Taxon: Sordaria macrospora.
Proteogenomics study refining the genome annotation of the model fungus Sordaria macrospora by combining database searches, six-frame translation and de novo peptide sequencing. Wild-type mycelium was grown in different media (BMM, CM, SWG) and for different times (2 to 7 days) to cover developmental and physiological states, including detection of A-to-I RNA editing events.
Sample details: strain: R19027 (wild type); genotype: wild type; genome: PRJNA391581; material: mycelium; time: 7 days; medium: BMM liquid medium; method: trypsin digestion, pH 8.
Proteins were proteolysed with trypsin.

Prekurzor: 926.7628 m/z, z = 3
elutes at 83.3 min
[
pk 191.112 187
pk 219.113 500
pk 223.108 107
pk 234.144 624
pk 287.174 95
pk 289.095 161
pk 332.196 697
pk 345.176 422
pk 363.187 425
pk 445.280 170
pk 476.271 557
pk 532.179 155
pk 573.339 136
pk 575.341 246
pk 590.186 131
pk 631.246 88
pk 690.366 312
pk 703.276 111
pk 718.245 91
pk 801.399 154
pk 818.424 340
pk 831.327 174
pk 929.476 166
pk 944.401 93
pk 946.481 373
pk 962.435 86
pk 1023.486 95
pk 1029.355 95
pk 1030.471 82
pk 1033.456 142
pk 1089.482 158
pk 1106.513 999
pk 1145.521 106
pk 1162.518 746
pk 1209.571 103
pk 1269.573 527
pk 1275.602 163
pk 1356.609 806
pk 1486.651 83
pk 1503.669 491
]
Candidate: AFLLQGGDC[+57.0215]AELFSYC[+57.0215]QQDVIESK
Chance of being right: 99%
Modifications: carbamidomethylation on C9 and carbamidomethylation on C16 | Molecular formula: C121H184N30O41S2 | Precursor error: -0.4 ppm | Explained intensity: 83% | Cleavages seen: 17 of 23 | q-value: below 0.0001 | Protein: Phospho-2-dehydro-3-deoxyheptonate aldolase (SMACR_04834, A0A8S8ZV66) | Measured neutral mass: 2777.267 Da | Order not fixed by the main ion series: A1-F2, G6-C9, A10-E11, S23-K24
Fragment assignments: 1106.513 y9, 1356.609 y11, 1162.518 b11, 332.196 b3, 234.144 y2, 476.271 y4, 1269.573 y10, 219.113 b2, 1503.669 y12, 363.187 y3, 345.176 y3-H2O, 946.481 y8, 818.424 y7, 690.366 y6, 575.341 y5, 445.280 b4, 1275.602 b12, 289.095 int(C[+57.0215]Q), 1089.482 y9-NH3, 532.179 int(C[+57.0215]QQD), 801.399 y7-NH3, 573.339 b5, 962.435 b9, 1486.651 y12-NH3